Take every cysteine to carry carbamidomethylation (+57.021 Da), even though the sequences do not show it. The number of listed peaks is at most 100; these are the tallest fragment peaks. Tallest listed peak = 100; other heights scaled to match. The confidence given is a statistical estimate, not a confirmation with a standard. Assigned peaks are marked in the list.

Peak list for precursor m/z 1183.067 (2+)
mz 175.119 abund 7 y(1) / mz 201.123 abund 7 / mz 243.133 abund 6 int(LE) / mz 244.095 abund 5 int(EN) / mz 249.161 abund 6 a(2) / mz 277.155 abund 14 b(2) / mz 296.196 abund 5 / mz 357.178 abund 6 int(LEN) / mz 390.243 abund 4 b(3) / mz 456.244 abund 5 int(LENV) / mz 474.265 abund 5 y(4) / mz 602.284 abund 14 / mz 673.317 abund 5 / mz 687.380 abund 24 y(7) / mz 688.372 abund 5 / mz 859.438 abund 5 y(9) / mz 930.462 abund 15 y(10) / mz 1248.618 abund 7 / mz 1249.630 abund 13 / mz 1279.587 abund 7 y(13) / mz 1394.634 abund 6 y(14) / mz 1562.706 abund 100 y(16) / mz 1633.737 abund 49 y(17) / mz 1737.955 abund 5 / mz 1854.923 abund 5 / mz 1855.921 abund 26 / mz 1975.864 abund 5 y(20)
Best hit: YLLENVAPADFSDAGDAAAGLER
Match probability: 99%
Alternatives: none
Modified residues: none; Elemental formula: C103H157N27O37; Calculated mass: 2364.1234 Da; Explained intensity: 75%; From protein: Uncharacterized protein (MXAN_0144, Q1DFZ6); Neutral mass: 2364.119 Da; Order not shown by the fragments: Y1-L2, E4-V6, P8-A9, F11-D13, G15-D16, G20-E22

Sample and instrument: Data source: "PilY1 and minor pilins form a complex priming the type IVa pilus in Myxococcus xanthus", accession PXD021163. Taxonomy: Myxococcus xanthus DK 1622. The sample: strain: DK1622 derivative. Proteolysis was carried out with trypsin. Run on Q Exactive.